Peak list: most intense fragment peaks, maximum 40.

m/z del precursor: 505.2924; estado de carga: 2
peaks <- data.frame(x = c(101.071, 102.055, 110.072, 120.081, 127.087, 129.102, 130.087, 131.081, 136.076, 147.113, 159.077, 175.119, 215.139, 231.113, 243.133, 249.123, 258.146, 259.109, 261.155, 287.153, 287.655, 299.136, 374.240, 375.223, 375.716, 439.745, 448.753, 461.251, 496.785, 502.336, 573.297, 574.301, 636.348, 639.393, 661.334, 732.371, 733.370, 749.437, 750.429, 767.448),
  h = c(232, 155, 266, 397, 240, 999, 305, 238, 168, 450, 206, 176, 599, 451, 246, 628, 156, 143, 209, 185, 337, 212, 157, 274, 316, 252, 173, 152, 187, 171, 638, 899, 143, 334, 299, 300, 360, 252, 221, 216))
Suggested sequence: LEQHKLNK
Confidence: 99%
Runners-up: none found
Elemental formula: C44H76N14O13; Mass error: -1.4 ppm; Protein: Moesin (Msn, P26041); Location: 158-165; Order taken from the database: none
Fragment matches:
mz,ion
101.071,immonium Q
102.055,immonium E
110.072,immonium H
129.102,y1-H2O+
130.087,y1-NH3+
147.113,y1+
215.139,a2+
243.133,b2+
261.155,y2+
374.240,y3+
375.223,b6++
375.716,y6-NH3++
439.745,y7-H2O++
448.753,y7++
496.785,precursor-NH3++
502.336,y4+
636.348,b5+
639.393,y5+
749.437,b6+
750.429,y6-NH3+
767.448,y6+

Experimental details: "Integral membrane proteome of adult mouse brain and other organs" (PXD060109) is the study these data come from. The sample analysed here came from Mus musculus. Recorded for this sample: genotype: wild type; material: lung; extract: integral membrane fraction (carbonate-extracted); time: adult. Enzyme: trypsin.